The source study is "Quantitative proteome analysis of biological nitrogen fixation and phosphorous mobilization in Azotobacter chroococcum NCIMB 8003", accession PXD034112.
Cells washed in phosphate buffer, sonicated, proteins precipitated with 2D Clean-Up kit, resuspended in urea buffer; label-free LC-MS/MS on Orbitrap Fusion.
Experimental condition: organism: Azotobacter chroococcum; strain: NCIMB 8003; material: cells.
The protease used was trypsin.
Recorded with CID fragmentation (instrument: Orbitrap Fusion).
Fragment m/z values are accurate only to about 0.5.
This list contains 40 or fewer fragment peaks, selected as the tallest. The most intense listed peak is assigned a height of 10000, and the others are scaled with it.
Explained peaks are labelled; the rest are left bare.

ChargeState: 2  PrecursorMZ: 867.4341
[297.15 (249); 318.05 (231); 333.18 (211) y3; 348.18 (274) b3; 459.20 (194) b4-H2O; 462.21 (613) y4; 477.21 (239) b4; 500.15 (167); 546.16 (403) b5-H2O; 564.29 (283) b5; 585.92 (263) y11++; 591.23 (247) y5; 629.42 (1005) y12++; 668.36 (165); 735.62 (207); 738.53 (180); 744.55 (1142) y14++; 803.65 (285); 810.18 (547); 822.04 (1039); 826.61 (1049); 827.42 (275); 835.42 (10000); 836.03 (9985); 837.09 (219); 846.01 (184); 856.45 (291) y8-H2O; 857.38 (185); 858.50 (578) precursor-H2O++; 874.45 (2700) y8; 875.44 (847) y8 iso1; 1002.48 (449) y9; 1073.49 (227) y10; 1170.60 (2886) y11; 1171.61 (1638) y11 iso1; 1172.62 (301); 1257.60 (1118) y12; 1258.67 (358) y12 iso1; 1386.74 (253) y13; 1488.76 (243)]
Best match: M[Oxidation]VTESPAKPSVEEASR, probability 99%
Modifications: oxidation on M1 | Elemental formula: C71H120N20O28S | Theoretical neutral mass: 1732.8302 Da | Precursor mass error: +13.5 ppm | Explained intensity: 39% | Cleavages seen: 10 of 15 | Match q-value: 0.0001